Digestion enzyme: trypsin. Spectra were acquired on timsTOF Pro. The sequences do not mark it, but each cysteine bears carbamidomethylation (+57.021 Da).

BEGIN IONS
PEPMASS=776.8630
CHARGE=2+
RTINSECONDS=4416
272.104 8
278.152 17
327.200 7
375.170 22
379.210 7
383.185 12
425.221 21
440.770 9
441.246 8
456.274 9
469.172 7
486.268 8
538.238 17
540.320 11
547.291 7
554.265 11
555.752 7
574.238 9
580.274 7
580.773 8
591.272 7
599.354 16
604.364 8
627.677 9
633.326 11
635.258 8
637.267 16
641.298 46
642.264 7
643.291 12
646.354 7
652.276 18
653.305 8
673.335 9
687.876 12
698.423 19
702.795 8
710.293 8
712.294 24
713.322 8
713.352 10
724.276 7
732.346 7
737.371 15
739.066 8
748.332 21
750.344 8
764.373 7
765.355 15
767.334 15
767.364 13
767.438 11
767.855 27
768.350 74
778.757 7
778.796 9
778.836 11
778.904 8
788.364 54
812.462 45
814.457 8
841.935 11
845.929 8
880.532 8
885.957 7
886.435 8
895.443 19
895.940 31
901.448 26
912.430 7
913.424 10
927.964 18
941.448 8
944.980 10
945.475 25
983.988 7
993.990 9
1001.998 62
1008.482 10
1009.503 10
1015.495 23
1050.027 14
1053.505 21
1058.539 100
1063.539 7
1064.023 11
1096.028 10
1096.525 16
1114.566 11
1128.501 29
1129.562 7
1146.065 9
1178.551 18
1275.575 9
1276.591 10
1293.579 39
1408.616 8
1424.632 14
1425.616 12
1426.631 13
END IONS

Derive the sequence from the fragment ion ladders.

The precursor's neutral mass is 1551.711 Da, given m/z 776.8630 and charge 2+.

The y ladder begins at 19.018 (water plus a proton) and is read from the C-terminus:
y2 278.152: +259.134 = a mass that would fit K + M
y3 425.221: +147.069 = F
y4 554.265: +129.044 = E
y5 641.298: +87.033 = S
y6 788.364: +147.066 = F
y7 901.448: +113.084 = L/I
y8 1015.495: +114.047 = N
y9 1178.551: +163.056 = Y
y10 1293.579: +115.028 = D
y11 1424.632: +131.053 = M
Step from the final y ion to the whole peptide (MH+): 128.09 = K

b series, read from the N-terminus, beginning at a proton (1.007):
b? 375.170: +374.163 = a stretch of undetermined residues
b? 538.238: +163.068 = Y
b? 652.276: +114.038 = N
b? 765.355: +113.079 = L/I
b? 912.430: +147.075 = F
b? 1128.501: +216.071 = a mass that would fit D + T, or E + S
b? 1275.575: +147.074 = F
Subtracting water and the last b ion from MH+: 259.13 = a mass that would fit K + M

Reading, N- to C-terminus: KMDYNLFSEF[gap 259.134] (unresolved stretches are given as masses). Leu and Ile weigh the same, so both are written L.

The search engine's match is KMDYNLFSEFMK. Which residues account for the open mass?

259.134: MK, 259.135 by calculation
The whole peptide comes to 1551.710 Da, against 1551.711 measured.

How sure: 0.99
Labelled peaks: 278.15 -> y2, 375.17 -> b3, 383.19 -> b6 2+, 425.22 -> y3, 538.24 -> b4, 554.27 -> y4, 555.75 -> b9-H2O 2+, 580.77 -> y9-H2O 2+, 635.26 -> b5-NH3, 641.30 -> y5, 652.28 -> b5, 737.37 -> a6, 748.33 -> b6-NH3, 765.36 -> b6, 767.86 -> p-H2O 2+, 768.35 -> p-NH3 2+, 788.36 -> y6, 901.45 -> y7, 912.43 -> b7, 1015.50 -> y8, 1128.50 -> b9, 1178.55 -> y9, 1275.58 -> b10, 1293.58 -> y10, 1424.63 -> y11